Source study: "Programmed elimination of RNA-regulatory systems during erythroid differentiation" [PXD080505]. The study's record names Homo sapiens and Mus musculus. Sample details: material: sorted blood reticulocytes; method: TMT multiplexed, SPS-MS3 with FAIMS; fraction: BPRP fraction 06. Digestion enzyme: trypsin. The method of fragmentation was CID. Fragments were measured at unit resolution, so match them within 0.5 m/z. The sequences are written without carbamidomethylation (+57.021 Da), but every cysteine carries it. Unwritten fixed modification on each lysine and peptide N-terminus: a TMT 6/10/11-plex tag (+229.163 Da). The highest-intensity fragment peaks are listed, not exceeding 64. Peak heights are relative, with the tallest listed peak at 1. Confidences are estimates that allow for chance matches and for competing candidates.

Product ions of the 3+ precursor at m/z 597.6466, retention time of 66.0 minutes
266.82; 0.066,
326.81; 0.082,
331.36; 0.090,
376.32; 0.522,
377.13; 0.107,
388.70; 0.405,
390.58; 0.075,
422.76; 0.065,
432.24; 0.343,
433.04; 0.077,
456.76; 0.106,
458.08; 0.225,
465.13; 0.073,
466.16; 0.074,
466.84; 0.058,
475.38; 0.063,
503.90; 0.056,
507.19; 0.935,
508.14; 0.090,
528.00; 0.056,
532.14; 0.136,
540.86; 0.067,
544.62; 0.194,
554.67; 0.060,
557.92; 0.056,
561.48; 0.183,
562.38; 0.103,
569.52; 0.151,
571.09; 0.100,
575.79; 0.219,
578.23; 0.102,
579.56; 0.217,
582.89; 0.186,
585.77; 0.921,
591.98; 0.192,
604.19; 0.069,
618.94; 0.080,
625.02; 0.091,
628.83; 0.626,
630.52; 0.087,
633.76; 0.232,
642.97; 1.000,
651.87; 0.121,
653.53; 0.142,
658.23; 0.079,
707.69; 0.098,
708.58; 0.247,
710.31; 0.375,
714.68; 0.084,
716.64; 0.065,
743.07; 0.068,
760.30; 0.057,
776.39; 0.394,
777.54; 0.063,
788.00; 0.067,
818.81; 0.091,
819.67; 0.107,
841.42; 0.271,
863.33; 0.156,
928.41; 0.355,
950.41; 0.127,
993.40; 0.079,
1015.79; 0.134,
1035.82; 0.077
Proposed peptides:
1. LFYGMSSDT(-h2o)AMK	fair
2. LFYGMSSD(-h2o)TAMK	speculative
Peak assignments for the first candidate:
y1: 376.32
y2: 507.19
y3: 578.23
y4++: 331.36
y5: 776.39
y5++: 388.70
y6: 863.33
y6++: 432.24
y7: 950.41
b3: 653.53
b4: 710.31
b5: 841.42
b6: 928.41
b10++: 642.97
b11++: 708.58
y7-H2O++: 466.84
b10-H2O++: 633.76
prec-H2O+++: 591.98
y1 M+1: 377.13
y2 M+1: 508.14
y5 M+1: 777.54